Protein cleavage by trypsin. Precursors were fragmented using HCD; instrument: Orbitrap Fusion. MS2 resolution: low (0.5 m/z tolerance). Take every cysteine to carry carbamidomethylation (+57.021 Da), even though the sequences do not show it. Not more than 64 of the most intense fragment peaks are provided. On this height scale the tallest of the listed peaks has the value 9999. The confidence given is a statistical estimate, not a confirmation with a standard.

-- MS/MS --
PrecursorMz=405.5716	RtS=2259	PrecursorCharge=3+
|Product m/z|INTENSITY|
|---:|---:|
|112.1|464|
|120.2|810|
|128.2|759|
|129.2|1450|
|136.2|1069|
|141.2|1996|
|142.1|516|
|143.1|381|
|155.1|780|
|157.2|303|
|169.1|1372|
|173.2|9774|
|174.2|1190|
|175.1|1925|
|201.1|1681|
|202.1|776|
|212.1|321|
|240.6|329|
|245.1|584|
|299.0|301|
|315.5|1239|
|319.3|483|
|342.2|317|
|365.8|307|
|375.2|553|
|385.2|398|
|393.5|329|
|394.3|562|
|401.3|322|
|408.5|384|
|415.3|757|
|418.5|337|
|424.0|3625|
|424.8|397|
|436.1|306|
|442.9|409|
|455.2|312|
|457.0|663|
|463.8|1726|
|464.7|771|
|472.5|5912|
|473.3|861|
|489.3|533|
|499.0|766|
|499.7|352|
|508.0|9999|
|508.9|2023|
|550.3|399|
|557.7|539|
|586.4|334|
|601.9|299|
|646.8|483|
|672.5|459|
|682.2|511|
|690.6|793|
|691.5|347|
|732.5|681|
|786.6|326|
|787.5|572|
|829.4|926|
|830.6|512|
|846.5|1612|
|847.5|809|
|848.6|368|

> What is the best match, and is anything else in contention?
TVAPPFIASRR
Certainty: 99%

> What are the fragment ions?
| m/z | ion |
|---|---|
| 120.2 | imm F |
| 173.2 | a2 |
| 175.1 | y1 |
| 201.1 | b2 |
| 315.5 | y8^3 |
| 375.2 | y6^2 |
| 424.0 | y7^2 |
| 463.8 | y8-17^2 or y8-18^2 |
| 472.5 | y8^2 |
| 489.3 | y4 |
| 508.0 | y9^2 |
| 829.4 | y7-17 |
| 830.6 | y7-17 iso1 |
| 846.5 | y7 |
| 847.5 | y7 iso1 |

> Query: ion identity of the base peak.
m/z 508.0 is assigned as y9^2, that is, the last 9 residues (APPFIASRR), charge 2+.

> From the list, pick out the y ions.
y1, y4, y6, y7, y8 and y9.